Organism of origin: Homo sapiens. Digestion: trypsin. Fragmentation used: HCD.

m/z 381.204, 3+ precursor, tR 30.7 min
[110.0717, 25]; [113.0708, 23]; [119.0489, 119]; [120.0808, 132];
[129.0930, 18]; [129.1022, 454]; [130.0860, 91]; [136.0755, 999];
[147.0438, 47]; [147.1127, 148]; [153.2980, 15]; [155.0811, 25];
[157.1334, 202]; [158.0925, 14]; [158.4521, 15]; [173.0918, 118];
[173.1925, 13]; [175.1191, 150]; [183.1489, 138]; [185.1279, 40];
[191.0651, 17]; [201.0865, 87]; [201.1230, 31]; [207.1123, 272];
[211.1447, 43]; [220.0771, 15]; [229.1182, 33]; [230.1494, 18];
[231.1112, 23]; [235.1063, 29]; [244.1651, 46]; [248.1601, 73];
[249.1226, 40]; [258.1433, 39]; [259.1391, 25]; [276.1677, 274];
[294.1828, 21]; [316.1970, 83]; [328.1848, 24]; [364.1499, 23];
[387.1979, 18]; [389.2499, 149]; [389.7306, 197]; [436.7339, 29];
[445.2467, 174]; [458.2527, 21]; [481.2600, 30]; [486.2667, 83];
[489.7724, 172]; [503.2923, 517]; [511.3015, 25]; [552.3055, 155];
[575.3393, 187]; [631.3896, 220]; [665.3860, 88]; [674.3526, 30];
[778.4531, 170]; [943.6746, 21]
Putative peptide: YAEFKNITR
Confidence: almost certain
Could also be: nothing close
Chemical formula: C52H80N14O15
Theoretical neutral mass: 1140.5928 Da
Species: Homo sapiens
Order not fixed by the main ion series: none
Peaks accounted for:
| m/z | ion |
|---|---|
| 120.0808 | F immonium |
| 136.0755 | Y immonium |
| 158.0925 | y(1)-NH3 |
| 173.0918 | internal AE-CO |
| 175.1191 | y(1) |
| 201.0865 | internal AE |
| 207.1123 | a(2) |
| 235.1063 | b(2) |
| 259.1391 | y(2)-NH3 |
| 276.1677 | y(2) |
| 316.1970 | y(5)^2 |
| 364.1499 | b(3) |
| 389.2499 | y(3) |
| 389.7306 | y(6)^2 |
| 445.2467 | y(7)-H2O^2 |
| 481.2600 | y(8)-NH3^2 |
| 486.2667 | y(4)-NH3 |
| 489.7724 | y(8)^2 |
| 503.2923 | y(4) |
| 631.3896 | y(5) |
| 778.4531 | y(6) |